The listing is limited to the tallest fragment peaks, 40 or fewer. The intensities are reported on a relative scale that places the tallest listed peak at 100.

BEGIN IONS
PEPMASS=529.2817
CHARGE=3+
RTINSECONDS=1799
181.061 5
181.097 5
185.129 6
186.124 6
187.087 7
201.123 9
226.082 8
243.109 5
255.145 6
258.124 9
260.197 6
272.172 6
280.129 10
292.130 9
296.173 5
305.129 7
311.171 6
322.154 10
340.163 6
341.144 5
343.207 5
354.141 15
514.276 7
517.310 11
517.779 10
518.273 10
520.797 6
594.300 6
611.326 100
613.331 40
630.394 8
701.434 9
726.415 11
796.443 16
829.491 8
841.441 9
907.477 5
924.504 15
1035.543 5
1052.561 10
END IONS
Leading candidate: LAWYQQK(+57.02)PGNAPR
ID confidence: very likely, 90%
Alternative assignments: none
Chemical formula: C72H108N22O19
Theoretical neutral mass: 1584.8161 Da
Explained intensity: 51%
Backbone bonds with an ion: 8 of 12
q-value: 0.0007
Peaks accounted for:
611.326  y6
796.443  y7
924.504  y8
518.273  y9-NH3²⁺
1052.561  y9
292.130  internal-YQ
258.124  internal-AW
514.276  y5
340.163  internal-PGNA
255.145  y2-NH3
272.172  y2
185.129  b2
594.300  y6-NH3
907.477  y8-NH3
243.109  internal-GNA
343.207  y3
1035.543  y9-NH3

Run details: Peptides were generated by digestion with trypsin. Setup: Q Exactive, HCD.